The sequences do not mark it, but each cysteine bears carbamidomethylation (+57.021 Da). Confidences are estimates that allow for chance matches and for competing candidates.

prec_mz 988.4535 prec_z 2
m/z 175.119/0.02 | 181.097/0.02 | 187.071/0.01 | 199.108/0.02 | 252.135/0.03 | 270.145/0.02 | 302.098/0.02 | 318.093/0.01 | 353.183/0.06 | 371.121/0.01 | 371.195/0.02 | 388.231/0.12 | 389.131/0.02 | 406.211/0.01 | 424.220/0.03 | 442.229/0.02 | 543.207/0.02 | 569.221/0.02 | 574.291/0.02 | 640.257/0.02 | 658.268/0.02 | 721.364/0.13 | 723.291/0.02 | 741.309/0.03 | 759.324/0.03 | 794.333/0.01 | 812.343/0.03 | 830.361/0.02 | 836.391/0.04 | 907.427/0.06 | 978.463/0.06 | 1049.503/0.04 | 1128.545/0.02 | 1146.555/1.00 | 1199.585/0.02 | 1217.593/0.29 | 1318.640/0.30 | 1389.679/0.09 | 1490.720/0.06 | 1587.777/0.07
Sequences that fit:
1. ADDSPTATAPAAADFADAAAR - confident, 99%
PTMs: none | Elemental formula: C82H126N24O33 | Calculated monoisotopic mass: 1974.8919 Da | Precursor mass error: +0.3 ppm | Intensity explained: 94% | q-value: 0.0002 | Taxon: Trichoplusia ni
Fragment annotation:
mz,ion
175.119,y1
181.097,int PT-H2O
187.071,b2
199.108,int PT
252.135,int PTA-H2O
270.145,int PTA
302.098,b3
318.093,int DDS
371.121,b4-H2O
371.195,int PTAT
388.231,y4
389.131,b4
442.229,int PTATA
569.221,b6-H2O
574.291,y6
640.257,b7-H2O
658.268,b7
721.364,y7
741.309,b8-H2O
812.343,b9-H2O
830.361,b9
836.391,y8
907.427,y9
978.463,y10
1049.503,y11
1128.545,y12-H2O
1146.555,y12
1199.585,y13-H2O
1217.593,y13
1318.640,y14
1389.679,y15
1490.720,y16
1587.777,y17

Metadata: The study's record names Spodoptera frugiperda and Trichoplusia ni. Conditions of this sample: strain: High Five; material: cells; extract: tryptic peptides, high pH reversed-phase prefractionated; method: MaxQuant Andromeda peak list, HCD FTMS. The proteins underwent trypsin digestion. Fragment peaks have been charge-reduced to 1+ wherever their charge could be determined.